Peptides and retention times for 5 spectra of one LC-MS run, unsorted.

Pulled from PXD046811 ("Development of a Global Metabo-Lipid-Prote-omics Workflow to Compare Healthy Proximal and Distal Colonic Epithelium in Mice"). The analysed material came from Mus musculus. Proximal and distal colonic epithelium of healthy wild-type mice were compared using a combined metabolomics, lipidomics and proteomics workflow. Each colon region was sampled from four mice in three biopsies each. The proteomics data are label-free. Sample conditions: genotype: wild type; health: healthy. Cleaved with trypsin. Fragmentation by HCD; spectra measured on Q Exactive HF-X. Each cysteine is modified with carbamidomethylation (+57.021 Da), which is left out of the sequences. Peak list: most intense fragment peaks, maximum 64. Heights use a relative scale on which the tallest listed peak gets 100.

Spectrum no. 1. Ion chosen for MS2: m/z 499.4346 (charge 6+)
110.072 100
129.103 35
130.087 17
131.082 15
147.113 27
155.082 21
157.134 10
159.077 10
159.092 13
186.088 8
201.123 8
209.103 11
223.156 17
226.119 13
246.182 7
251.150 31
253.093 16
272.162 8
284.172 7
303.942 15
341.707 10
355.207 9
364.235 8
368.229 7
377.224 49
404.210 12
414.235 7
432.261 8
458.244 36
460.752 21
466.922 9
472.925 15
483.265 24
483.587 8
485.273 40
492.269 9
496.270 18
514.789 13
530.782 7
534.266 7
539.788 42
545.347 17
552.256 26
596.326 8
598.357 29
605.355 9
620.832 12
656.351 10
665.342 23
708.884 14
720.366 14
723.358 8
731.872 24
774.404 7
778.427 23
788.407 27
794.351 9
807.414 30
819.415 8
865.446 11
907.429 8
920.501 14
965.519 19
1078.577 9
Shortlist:
1) KVADALANAAGHLDDLPGALSALSDLHAHK: very high
Fragment ions:
110.072 100 Imm-H
129.103 35 y(1)-H2O
130.087 17 y(1)-NH3
131.082 15 int SA-CO
147.113 27 y(1)
155.082 21 int PG
157.134 10 none
159.077 10 int SA
159.092 13 none
186.088 8 int AN
201.123 8 int LS
209.103 11 int HA
223.156 17 int HL-CO
226.119 13 int PGA
246.182 7 none
251.150 31 int HL
253.093 16 none
272.162 8 int ALS
284.172 7 y(2)
303.942 15 none
341.707 10 none
355.207 9 y(3)
364.235 8 none
368.229 7 none
377.224 49 none
404.210 12 y(7)^2
414.235 7 b(4)
432.261 8 none
458.244 36 none
460.752 21 y(8)^2
466.922 9 none
472.925 15 y(14)^3
483.265 24 none
483.587 8 none
485.273 40 b(5)
492.269 9 y(4)
496.270 18 y(9)^2
514.789 13 none
530.782 7 y(10)-H2O^2
534.266 7 none
539.788 42 y(10)^2
545.347 17 none
552.256 26 none
596.326 8 y(11)^2
598.357 29 b(6)
605.355 9 y(5)
620.832 12 none
656.351 10 none
665.342 23 none
708.884 14 y(14)^2
720.366 14 none
723.358 8 b(15)-NH3^2
731.872 24 b(15)^2
774.404 7 none
778.427 23 none
788.407 27 b(16)^2
794.351 9 none
807.414 30 y(7)
819.415 8 none
865.446 11 b(18)^2
907.429 8 none
920.501 14 y(8)
965.519 19 none
1078.577 9 y(10)
RT: 102.6 min

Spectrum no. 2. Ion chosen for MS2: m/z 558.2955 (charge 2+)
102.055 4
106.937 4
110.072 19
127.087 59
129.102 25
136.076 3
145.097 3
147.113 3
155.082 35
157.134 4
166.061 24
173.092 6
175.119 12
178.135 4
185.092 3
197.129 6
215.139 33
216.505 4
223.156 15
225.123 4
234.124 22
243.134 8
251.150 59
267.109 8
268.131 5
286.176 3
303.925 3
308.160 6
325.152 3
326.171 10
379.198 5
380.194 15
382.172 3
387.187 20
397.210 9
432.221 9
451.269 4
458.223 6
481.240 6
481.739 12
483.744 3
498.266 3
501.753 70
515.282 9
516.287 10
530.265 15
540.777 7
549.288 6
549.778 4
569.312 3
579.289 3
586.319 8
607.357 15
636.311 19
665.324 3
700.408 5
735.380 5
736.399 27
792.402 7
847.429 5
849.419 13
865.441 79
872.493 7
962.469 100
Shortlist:
1) LHEEGVIYR: very high
Fragment ions:
102.055 4 Imm-E
106.937 4 none
110.072 19 Imm-H
127.087 59 none
129.102 25 none
136.076 3 Imm-Y
145.097 3 none
147.113 3 none
155.082 35 none
157.134 4 none
166.061 24 none
173.092 6 none
175.119 12 y(1)
178.135 4 none
185.092 3 none
197.129 6 none
215.139 33 none
216.505 4 none
223.156 15 a(2)
225.123 4 none
234.124 22 none
243.134 8 none
251.150 59 b(2)
267.109 8 none
268.131 5 none
286.176 3 none
303.925 3 none
308.160 6 none
325.152 3 none
326.171 10 none
379.198 5 none
380.194 15 b(3)
382.172 3 none
387.187 20 none
397.210 9 none
432.221 9 none
451.269 4 y(3)
458.223 6 none
481.240 6 none
481.739 12 none
483.744 3 none
498.266 3 none
501.753 70 y(8)^2
515.282 9 none
516.287 10 none
530.265 15 none
540.777 7 none
549.288 6 parent-H2O^2
549.778 4 parent-NH3^2
569.312 3 none
579.289 3 none
586.319 8 none
607.357 15 y(5)
636.311 19 none
665.324 3 b(6)
700.408 5 none
735.380 5 none
736.399 27 y(6)
792.402 7 none
847.429 5 y(7)-H2O
849.419 13 none
865.441 79 y(7)
872.493 7 none
962.469 100 none
RT: 42.4 min

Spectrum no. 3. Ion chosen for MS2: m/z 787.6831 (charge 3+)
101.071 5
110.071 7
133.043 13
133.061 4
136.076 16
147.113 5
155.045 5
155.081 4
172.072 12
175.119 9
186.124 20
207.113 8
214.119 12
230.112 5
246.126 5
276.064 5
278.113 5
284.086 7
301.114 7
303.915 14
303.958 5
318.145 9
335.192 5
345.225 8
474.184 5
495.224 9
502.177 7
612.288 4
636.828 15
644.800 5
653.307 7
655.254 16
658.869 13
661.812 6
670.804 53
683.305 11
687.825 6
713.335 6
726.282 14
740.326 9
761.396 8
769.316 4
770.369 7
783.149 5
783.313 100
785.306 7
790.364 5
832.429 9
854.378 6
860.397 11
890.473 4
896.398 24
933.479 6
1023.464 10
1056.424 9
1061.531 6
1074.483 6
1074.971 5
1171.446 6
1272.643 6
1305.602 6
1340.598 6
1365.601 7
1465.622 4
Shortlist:
1) GNEPIHLATQEDCIGACCSTK: very high
Fragment ions:
101.071 5 Imm-Q
110.071 7 Imm-H
133.043 13 Imm-C(cam)
133.061 4 none
136.076 16 none
147.113 5 y(1)
155.045 5 b(2)-NH3
155.081 4 none
172.072 12 b(2)
175.119 9 none
186.124 20 none
207.113 8 none
214.119 12 none
230.112 5 int TQ
246.126 5 none
276.064 5 int DC
278.113 5 none
284.086 7 b(3)-NH3
301.114 7 b(3)
303.915 14 none
303.958 5 none
318.145 9 none
335.192 5 y(3)
345.225 8 none
474.184 5 int TQED
495.224 9 y(4)
502.177 7 none
612.288 4 none
636.828 15 none
644.800 5 b(12)-NH3^2
653.307 7 b(12)^2
655.254 16 y(5)
658.869 13 none
661.812 6 none
670.804 53 none
683.305 11 none
687.825 6 none
713.335 6 none
726.282 14 none
740.326 9 none
761.396 8 b(7)
769.316 4 none
770.369 7 none
783.149 5 none
783.313 100 y(7)
785.306 7 none
790.364 5 none
832.429 9 b(8)
854.378 6 none
860.397 11 none
890.473 4 none
896.398 24 y(8)
933.479 6 b(9)
1023.464 10 none
1056.424 9 y(9)
1061.531 6 b(10)
1074.483 6 none
1074.971 5 none
1171.446 6 y(10)
1272.643 6 none
1305.602 6 b(12)
1340.598 6 none
1365.601 7 none
1465.622 4 b(13)
RT: 59.3 min

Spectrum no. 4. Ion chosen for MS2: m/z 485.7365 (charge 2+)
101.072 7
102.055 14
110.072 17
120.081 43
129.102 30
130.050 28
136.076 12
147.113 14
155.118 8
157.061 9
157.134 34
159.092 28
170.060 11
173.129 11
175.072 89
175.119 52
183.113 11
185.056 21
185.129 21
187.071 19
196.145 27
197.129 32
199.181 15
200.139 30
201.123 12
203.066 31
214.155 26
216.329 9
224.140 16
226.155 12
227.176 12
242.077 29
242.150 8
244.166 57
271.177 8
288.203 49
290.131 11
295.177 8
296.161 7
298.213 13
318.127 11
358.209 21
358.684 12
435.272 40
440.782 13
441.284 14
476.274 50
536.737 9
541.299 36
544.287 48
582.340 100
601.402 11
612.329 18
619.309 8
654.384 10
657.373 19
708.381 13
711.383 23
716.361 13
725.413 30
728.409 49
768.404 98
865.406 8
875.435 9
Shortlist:
1) DSGEFFIR: very high
Fragment ions:
101.072 7 none
102.055 14 Imm-E
110.072 17 none
120.081 43 Imm-F
129.102 30 none
130.050 28 none
136.076 12 none
147.113 14 none
155.118 8 none
157.061 9 none
157.134 34 none
159.092 28 none
170.060 11 none
173.129 11 none
175.072 89 a(2)
175.119 52 y(1)
183.113 11 none
185.056 21 b(2)-H2O
185.129 21 none
187.071 19 none
196.145 27 none
197.129 32 none
199.181 15 none
200.139 30 none
201.123 12 none
203.066 31 b(2)
214.155 26 none
216.329 9 none
224.140 16 none
226.155 12 none
227.176 12 none
242.077 29 b(3)-H2O
242.150 8 none
244.166 57 none
271.177 8 y(2)-NH3
288.203 49 y(2)
290.131 11 none
295.177 8 none
296.161 7 none
298.213 13 none
318.127 11 none
358.209 21 none
358.684 12 none
435.272 40 y(3)
440.782 13 none
441.284 14 none
476.274 50 none
536.737 9 none
541.299 36 none
544.287 48 none
582.340 100 y(4)
601.402 11 none
612.329 18 none
619.309 8 none
654.384 10 none
657.373 19 none
708.381 13 none
711.383 23 y(5)
716.361 13 none
725.413 30 none
728.409 49 none
768.404 98 y(6)
865.406 8 none
875.435 9 none
Probably mixed in: QLALWNPK (2+, m/z 485.28): y(1) 147.113, b(2) 242.150, y(2) 244.166, y(3) 358.209, y(4) 544.287, y(5) 657.373, y(6) 728.409
RT: 73.2 min

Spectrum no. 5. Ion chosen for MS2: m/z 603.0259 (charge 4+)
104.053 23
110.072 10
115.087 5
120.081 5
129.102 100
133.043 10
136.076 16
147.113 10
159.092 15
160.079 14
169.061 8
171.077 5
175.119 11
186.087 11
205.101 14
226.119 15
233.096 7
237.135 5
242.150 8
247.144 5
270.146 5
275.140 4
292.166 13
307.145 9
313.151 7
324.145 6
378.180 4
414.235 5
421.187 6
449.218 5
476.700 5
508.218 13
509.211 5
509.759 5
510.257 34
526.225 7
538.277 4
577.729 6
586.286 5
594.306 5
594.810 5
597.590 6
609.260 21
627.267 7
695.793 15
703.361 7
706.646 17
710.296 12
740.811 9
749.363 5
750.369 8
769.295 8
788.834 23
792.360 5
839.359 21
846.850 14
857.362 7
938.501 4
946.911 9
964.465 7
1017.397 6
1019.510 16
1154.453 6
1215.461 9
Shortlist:
1) YKPQSLPDHKWEMCTSMDR: very high
Fragment ions:
104.053 23 Imm-M
110.072 10 Imm-H
115.087 5 none
120.081 5 none
129.102 100 none
133.043 10 Imm-C(cam)
136.076 16 Imm-Y
147.113 10 none
159.092 15 Imm-W
160.079 14 none
169.061 8 none
171.077 5 none
175.119 11 y(1)
186.087 11 none
205.101 14 none
226.119 15 none
233.096 7 none
237.135 5 none
242.150 8 none
247.144 5 none
270.146 5 none
275.140 4 b(2)-NH3
292.166 13 b(2)
307.145 9 none
313.151 7 int PQS
324.145 6 none
378.180 4 none
414.235 5 none
421.187 6 y(3)
449.218 5 none
476.700 5 none
508.218 13 y(4)
509.211 5 none
509.759 5 none
510.257 34 none
526.225 7 none
538.277 4 none
577.729 6 none
586.286 5 none
594.306 5 none
594.810 5 none
597.590 6 none
609.260 21 none
627.267 7 none
695.793 15 none
703.361 7 none
706.646 17 y(17)^3
710.296 12 none
740.811 9 y(11)^2
749.363 5 none
750.369 8 none
769.295 8 y(6)
788.834 23 none
792.360 5 none
839.359 21 none
846.850 14 y(13)^2
857.362 7 none
938.501 4 none
946.911 9 y(15)^2
964.465 7 none
1017.397 6 none
1019.510 16 none
1154.453 6 none
1215.461 9 y(9)
Probably mixed in: MTWHVHCFTCAACK (3+, m/z 603.59): y(1) 147.113, b(2) 233.096, y(2) 307.145, y(3) 378.180, y(4) 449.218, y(6) 710.296, b(6) 792.360, y(7) 857.362, y(8) 1017.397, y(9) 1154.453
RT: 56.9 min